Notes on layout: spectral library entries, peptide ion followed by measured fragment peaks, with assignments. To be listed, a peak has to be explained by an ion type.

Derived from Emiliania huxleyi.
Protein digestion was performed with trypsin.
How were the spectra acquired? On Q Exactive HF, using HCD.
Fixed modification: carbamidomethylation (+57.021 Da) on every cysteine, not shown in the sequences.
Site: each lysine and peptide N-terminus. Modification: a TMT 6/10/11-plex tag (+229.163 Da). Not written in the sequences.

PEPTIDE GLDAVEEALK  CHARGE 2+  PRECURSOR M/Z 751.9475
230.171 100 intact tag
259.197 7 a1
287.192 25 b1
372.281 16 a2
376.276 50 y1
400.276 16 b2
489.361 16 y2
515.303 76 b3
560.397 14 y3
586.340 26 b4
657.413 6 a5
685.409 12 b5
689.440 8 y4
814.452 12 b6
818.483 6 y5
915.500 3 a7
917.552 4 y6
943.494 13 b7
988.590 13 y7
1014.531 12 b8
1103.615 2 y8
P(correct): 99%

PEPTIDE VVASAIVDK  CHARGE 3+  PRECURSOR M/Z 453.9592
230.170 96 intact tag
301.244 13 a1
329.239 30 b1
376.276 100 y1
428.307 22 b2
473.292 4 y2-H2O
491.303 45 y2
499.345 17 b3
558.382 3 a4
568.366 31 b4-H2O
586.377 36 b4
590.372 24 y3
629.419 5 a5
639.403 20 b5-H2O
657.414 28 b5
770.499 3 b6
P(correct): 99%

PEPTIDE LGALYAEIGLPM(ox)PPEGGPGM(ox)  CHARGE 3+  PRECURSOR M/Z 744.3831
102.056 19 immonium E
136.076 92 immonium Y
159.077 25 y2-CH4SO
166.054 59 y1
212.103 10 GGP internal
223.075 34 y2
230.171 100 intact tag
256.129 21 y3-CH4SO
315.260 11 a1
320.128 54 y3
324.156 25 PPE internal
343.254 18 b1
377.149 9 y4
400.276 17 b2
438.198 10 PPEGG internal
443.318 11 a3
471.313 41 b3
584.397 91 b4
693.321 31 y8-CH4SO
719.468 9 a5
747.461 52 b5
818.498 30 b6
947.541 56 b7
P(correct): 99%